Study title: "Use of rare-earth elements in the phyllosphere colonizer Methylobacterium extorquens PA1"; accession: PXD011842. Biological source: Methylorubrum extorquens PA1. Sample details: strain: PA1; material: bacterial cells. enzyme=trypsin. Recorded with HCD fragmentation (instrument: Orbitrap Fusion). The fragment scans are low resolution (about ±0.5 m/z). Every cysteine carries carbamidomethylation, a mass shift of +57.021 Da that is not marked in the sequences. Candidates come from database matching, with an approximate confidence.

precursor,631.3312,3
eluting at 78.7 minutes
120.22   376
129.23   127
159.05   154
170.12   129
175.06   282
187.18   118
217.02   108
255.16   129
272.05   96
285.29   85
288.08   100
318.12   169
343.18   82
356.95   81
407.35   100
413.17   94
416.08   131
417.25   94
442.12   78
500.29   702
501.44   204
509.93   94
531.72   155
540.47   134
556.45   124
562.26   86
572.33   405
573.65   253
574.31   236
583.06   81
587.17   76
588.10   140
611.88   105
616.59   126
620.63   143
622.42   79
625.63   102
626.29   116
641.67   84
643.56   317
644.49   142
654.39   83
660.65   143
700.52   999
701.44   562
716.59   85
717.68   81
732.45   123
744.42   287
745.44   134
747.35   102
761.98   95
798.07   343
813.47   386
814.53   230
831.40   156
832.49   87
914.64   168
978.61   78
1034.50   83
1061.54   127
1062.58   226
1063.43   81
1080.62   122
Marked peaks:
  175.06 y1
  288.08 y2
  572.33 y5
  643.56 y6
  700.52 y7
  813.47 y8
  407.35 y8²⁺
  914.64 y9
  159.05 b1
  500.29 b4
  744.42 b6
  831.40 b7
  978.61 b8
  540.47 b9²⁺
  1061.54 y10 or b9-H2O
  120.22 immonium F
  501.44 b4 iso1
  644.49 y6 iso1
  701.44 y7 iso1
  745.44 b6 iso1
  814.53 y8 iso1
  832.49 b7 iso1
Peptide call: [+43.0058]-DRGQPFSFTIGAGQVIR [uncertain, 60%]
Neutral mass: 1890.972 Da